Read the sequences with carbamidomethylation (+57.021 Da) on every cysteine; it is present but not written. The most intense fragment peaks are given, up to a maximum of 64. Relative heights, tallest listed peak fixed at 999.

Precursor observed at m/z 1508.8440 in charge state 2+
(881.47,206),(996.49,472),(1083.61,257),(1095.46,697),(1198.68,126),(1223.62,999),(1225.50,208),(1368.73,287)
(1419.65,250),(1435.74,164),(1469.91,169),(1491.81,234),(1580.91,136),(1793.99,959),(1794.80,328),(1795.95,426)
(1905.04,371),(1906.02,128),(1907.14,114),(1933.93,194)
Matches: {"AHVTLGCAADVQPVQTGLDLLEILQQVK": "fairly confident, 90%"}
Modifications: only the fixed ones; Molecular formula: C132H222N36O42S; Theoretical neutral mass: 3015.6063 Da; Precursor error: +22.2 ppm; Share of listed intensity explained: 85%; Bond coverage: 10 of 27; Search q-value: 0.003; Source protein: 2',3'-cyclic-nucleotide 3'-phosphodiesterase (Cnp, P13233); Location: 328-355; Precursor neutral mass: 3015.673 Da; Order not fixed by the main ion series: A1-A9, P13-V14, G17-L18, L20-V27
Interpreted peaks:
(881.47,206) <b9>,(996.49,472) <b10>,(1083.61,257) <y9>,(1095.46,697) <b11>,(1198.68,126) <y10>,(1223.62,999) <b12>,(1225.50,208) <none>,(1368.73,287) <y12>
(1419.65,250) <b14>,(1435.74,164) <b27 2+>,(1469.91,169) <y13>,(1491.81,234) <none>,(1580.91,136) <y14-NH3>,(1793.99,959) <y16>,(1794.80,328) <y16 13C>,(1795.95,426) <none>
(1905.04,371) <y17-NH3>,(1906.02,128) <y17-NH3 13C>,(1907.14,114) <none>,(1933.93,194) <b19>

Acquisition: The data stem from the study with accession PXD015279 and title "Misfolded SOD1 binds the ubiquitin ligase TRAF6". Sampled organism(s): Rattus norvegicus. Recorded for this sample: material: spinal cord mitochondria; genotype: SOD1 G93A transgenic; health: symptomatic ALS model; treatment: pull-down with anti-misfolded SOD1 antibody B8H10. Enzyme used for proteolysis: trypsin. Recorded on LTQ. The fragment scans are low resolution (about ±0.5 m/z).